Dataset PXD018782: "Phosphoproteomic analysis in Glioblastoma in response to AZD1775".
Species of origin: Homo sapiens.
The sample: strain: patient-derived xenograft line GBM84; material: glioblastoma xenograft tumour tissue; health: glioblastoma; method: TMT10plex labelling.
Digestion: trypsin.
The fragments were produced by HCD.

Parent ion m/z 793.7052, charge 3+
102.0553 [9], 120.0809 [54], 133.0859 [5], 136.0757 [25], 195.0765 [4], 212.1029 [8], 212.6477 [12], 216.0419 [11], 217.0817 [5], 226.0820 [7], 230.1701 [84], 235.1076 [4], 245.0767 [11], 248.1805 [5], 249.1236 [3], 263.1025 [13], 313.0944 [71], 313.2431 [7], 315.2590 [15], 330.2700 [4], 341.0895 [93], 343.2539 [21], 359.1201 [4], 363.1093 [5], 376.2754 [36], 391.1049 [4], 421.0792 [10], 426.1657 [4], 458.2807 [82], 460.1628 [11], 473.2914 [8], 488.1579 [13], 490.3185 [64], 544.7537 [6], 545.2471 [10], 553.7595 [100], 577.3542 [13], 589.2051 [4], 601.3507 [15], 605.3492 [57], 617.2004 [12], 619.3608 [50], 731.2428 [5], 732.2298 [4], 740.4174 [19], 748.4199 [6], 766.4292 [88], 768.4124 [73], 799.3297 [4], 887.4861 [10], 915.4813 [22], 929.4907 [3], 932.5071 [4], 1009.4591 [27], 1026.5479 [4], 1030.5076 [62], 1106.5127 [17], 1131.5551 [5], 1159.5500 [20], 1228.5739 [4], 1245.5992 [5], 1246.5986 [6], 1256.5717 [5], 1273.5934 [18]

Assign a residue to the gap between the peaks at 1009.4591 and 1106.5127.
The residue matching the gap of 97.0536 is proline (P), residue mass 97.0528.

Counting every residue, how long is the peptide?
The peptide is 14 residues long.

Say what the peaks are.
y1 +K(tmt): 376.28
y2 +N: 490.32
y3 +E: 619.36
y4 +F: 766.43
y5 +Y(ph): 1009.46
y6 +P: 1106.51
y6^2+: 553.76
b1 +(tmt)-I: 343.25
b2 +D: 458.28
b3 +F: 605.35
b4 +Y: 768.41
b5 +F: 915.48
b6 +D: 1030.51
b7 +E: 1159.55
b8 +N: 1273.59
y2-17: 473.29
y3-18: 601.35
y4-18: 748.42
y6-18^2+: 544.75
y6-17^2+: 545.25
b8-17: 1256.57
a1: 315.26
a3: 577.35
a4: 740.42
a5: 887.49
a7: 1131.56
a8: 1245.60
int. NP: 212.10
int. DE-28: 217.08
int. DF-28: 235.11
int. DE: 245.08
int. DF: 263.10
int. PY(ph)-28: 313.09
int. PY(ph): 341.09
int. DEN: 359.12
int. Y(ph)F-28: 363.11
int. Y(ph)F: 391.10
int. DFY: 426.17
int. PY(ph)F: 488.16
int. PY(ph)FE: 617.20
int. PY(ph)FEN: 731.24
Imm-E: 102.06
Imm-F: 120.08
Imm-Y: 136.08
Imm-Y(ph): 216.04
whole tag: 230.17
a8 isotope: 1246.60

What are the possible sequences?
(tmt)-IDFYFDENPY(ph)FENK(tmt) [high]

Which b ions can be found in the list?
b1, b2, b3, b4, b5, b6, b7 and b8.

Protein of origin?
Protein SET (SET, Q01105), residues 137 to 150; it is shared, with other genes numbering 1.

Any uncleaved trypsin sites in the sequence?
No, none.